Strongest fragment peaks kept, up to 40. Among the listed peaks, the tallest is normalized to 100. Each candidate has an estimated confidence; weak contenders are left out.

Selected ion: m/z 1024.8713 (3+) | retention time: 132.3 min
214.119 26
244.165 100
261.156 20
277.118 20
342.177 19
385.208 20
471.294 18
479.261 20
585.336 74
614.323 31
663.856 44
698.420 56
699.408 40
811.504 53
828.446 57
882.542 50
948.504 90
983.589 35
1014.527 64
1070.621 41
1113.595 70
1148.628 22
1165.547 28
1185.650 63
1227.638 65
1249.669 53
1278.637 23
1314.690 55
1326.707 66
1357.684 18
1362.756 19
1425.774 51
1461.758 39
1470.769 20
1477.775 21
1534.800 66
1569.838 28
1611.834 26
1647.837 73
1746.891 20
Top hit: KSLEQIEWVNVVGEFEDSTALINNLPK
Reliability: very strong
Competing matches: -
Mods: none
Elemental formula: C138H218N34O45
Backbone bonds with an ion: 18 of 26
Precursor neutral mass: 3071.592 Da
Residues whose order the peaks leave open: K1-I6, G13-E14, N24-L25, P26-K27
Identified fragments:
  214.119 internal VN
  244.165 y2
  277.118 internal EF
  342.177 internal INN
  385.208 internal VVGE
  471.294 y4
  585.336 y5
  614.323 b10++
  663.856 b11++
  698.420 y6
  699.408 b6
  811.504 y7
  828.446 b7
  882.542 y8
  983.589 y9
  1014.527 b8
  1070.621 y10
  1113.595 b9
  1185.650 y11
  1227.638 b10
  1314.690 y12
  1326.707 b11
  1425.774 b12
  1461.758 y13
  1611.834 b14
  1647.837 y15
  1746.891 y16

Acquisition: Proteolysis was carried out with trypsin. Spectra were acquired by HCD fragmentation; the instrument was Q Exactive HF.